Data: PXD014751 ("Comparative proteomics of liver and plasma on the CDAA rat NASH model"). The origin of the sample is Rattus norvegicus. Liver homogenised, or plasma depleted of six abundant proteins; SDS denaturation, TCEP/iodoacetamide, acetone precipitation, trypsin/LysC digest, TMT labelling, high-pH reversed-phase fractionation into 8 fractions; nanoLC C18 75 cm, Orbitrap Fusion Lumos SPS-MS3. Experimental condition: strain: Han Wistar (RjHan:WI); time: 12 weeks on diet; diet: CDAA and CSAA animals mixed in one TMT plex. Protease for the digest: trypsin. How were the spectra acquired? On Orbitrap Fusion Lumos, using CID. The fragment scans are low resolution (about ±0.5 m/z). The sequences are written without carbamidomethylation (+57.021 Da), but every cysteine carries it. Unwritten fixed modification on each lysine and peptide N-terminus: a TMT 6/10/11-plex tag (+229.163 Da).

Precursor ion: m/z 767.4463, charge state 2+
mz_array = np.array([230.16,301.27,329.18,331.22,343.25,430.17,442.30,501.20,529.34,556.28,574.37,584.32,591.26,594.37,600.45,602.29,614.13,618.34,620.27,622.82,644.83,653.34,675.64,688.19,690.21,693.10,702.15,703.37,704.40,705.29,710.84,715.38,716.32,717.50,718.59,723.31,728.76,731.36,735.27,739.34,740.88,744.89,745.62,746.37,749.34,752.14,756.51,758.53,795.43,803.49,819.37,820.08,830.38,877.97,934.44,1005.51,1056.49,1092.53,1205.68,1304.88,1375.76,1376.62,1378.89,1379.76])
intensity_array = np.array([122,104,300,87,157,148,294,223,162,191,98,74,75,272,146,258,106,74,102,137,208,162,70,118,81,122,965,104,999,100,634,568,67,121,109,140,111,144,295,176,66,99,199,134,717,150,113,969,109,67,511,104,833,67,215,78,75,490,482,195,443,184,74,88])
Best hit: VLSADDKTNI 99%
Molecular formula: C61[13C]8H118N14[15N]2O22; Theoretical neutral mass: 1532.8816 Da; Mass error: -2.3 ppm; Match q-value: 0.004; Neutral mass: 1532.878 Da; Termini: one end was not made by the enzyme
Interpreted peaks: a1 (301.27), b1 (329.18), b2 (442.30), a3 (501.20), b3 (529.34), b7²⁺ or y9-H2O²⁺ (594.37), b4 (600.45), b8²⁺ (644.83), b9²⁺ (702.15), y4 (704.40), y4 M+1 (705.29), b5 (715.38), b5 M+1 (716.32), precursor-H2O²⁺ (758.53), y5 (819.37), b6 (830.38), y6 (934.44), y7 (1005.51), y8 (1092.53), y9 (1205.68)